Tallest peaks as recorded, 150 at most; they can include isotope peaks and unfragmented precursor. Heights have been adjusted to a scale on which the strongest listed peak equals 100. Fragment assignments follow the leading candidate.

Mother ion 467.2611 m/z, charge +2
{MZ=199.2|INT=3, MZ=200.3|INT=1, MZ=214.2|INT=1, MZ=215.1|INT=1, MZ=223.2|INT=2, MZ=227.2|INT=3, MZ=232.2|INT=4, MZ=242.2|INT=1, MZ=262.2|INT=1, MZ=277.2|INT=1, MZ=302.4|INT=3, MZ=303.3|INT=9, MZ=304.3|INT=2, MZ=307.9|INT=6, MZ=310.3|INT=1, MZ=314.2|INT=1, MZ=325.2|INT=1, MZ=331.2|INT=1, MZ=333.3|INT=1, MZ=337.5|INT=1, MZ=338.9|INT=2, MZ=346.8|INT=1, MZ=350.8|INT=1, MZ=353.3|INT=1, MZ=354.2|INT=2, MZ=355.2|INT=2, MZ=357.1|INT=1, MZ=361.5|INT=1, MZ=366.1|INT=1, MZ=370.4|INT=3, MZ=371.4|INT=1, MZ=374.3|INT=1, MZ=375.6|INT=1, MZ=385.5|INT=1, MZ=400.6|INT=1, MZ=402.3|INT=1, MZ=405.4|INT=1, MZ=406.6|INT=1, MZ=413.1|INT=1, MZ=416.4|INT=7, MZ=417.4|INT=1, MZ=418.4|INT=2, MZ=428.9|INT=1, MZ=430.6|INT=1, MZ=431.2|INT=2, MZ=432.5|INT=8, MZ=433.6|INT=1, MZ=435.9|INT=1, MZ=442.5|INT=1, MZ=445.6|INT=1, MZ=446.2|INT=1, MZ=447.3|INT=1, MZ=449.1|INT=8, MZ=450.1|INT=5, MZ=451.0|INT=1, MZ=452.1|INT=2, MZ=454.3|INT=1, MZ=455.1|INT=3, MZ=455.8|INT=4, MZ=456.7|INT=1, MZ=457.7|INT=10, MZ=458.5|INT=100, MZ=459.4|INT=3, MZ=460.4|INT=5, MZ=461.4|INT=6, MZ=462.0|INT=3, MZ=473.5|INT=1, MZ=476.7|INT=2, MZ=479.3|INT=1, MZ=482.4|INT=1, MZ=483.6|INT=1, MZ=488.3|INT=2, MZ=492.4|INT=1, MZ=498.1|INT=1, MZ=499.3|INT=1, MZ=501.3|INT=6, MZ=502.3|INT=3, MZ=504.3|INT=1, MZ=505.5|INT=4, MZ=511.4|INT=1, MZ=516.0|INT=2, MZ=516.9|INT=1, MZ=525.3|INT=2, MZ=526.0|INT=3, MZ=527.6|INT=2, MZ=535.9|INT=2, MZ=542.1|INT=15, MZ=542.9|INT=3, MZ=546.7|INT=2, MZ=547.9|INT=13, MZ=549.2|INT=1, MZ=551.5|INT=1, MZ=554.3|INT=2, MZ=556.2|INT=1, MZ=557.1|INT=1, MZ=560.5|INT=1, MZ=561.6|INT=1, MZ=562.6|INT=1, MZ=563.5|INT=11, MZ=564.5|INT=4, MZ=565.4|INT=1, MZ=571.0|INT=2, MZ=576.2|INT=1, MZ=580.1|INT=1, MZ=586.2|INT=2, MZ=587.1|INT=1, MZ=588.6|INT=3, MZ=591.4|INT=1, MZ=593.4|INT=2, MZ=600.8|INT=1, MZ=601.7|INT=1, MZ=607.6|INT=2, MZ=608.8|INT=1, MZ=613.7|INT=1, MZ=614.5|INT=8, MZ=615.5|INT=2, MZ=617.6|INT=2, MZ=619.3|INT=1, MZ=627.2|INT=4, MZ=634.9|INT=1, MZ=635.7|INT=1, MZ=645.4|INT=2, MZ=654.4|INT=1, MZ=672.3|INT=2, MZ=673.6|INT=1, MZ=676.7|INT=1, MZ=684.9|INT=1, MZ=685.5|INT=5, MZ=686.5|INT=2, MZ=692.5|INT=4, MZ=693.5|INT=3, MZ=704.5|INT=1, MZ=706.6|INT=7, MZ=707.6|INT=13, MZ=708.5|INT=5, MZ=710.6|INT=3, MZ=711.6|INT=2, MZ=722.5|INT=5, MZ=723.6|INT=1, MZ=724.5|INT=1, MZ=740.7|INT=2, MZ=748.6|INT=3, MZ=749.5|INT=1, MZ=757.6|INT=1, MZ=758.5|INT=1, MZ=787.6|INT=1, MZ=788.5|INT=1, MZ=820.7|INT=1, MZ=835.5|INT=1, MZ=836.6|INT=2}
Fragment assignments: 232.2 = y2 +GR | 303.3 = y3 +A | 416.4 = y4 +L | 563.5 = y5 +F | 692.5 = y6 +E | 354.2 = b3-NH3 | 501.3 = b4-NH3 | 614.5 = b5-NH3 | 685.5 = b6-NH3 | 458.5 = precursor-H2O²⁺ | 417.4 = y4+i | 564.5 = y5+i | 615.5 = b5-NH3+i | 686.5 = b6-NH3+i
Assignment: QLEFLAGR (strong)
Calculated monoisotopic mass: 932.5080 Da
Mass error: -0.3 ppm
Observed mass: 932.508 Da
Order taken from the database: Q1-L2, G7-R8

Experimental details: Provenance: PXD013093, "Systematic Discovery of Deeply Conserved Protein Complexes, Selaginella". The sample under study is from Selaginella moellendorffii. Recorded for this sample: run type: fraction series; material: green tissue; extract: native protein extract, size exclusion chromatography; fraction: SEC fraction 06. Peptides were generated by digestion with trypsin. The spectra were recorded on Orbitrap Fusion Lumos. Expect fragment mass errors of up to 0.5 m/z.